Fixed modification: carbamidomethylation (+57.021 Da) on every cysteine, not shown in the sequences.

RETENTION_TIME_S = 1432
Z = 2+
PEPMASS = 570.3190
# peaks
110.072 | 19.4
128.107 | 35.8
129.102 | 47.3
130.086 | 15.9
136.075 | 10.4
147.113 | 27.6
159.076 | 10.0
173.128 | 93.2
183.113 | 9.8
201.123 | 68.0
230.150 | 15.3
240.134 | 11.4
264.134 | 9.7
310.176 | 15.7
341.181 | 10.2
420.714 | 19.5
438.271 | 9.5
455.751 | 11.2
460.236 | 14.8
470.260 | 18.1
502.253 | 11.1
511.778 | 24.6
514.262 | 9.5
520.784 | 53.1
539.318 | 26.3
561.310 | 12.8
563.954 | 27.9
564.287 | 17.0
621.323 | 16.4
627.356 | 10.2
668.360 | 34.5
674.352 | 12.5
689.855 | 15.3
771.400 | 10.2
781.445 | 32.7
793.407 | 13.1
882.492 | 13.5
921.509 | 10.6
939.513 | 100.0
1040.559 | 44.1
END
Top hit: VTGTLETKYK 0.99
Modifications: none | Chemical formula: C51H86N12O17 | Cleavages seen: 9 of 9 | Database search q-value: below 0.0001 | Measured neutral mass: 1138.623 Da | Order not shown by the fragments: none
Fragment annotation:
y1-H2O: 129.102
y1-NH3: 130.086
imm. Y: 136.075
y1: 147.113
int. TG: 159.076
a2: 173.128
b2-H2O: 183.113
b2: 201.123
a3: 230.150
b3-H2O: 240.134
y2: 310.176
b4-H2O: 341.181
y3: 438.271
y8++: 470.260
y9-H2O++: 511.778
y9++: 520.784
y4: 539.318
prec-H2O++: 561.310
y5: 668.360
y6: 781.445
y7: 882.492
y8-H2O: 921.509
y8: 939.513
y9: 1040.559

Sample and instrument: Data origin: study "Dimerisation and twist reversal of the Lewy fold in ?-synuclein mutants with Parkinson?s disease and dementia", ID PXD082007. The sample was prepared from Homo sapiens. Sarkosyl-insoluble pellets dissolved in hexafluoroisopropanol, dried, reduced/alkylated in urea, digested with Lys-C then trypsin, desalted on C18/Poros R3 stage tips; label-free LC-MS/MS on Q Exactive Plus Orbitrap. Experimental condition: material: brain; extract: sarkosyl-insoluble fraction; clinical group: Parkinson's disease; method: label-free LC-MS/MS, Q Exactive Plus. Protein cleavage by trypsin. Fragment ions were generated by HCD.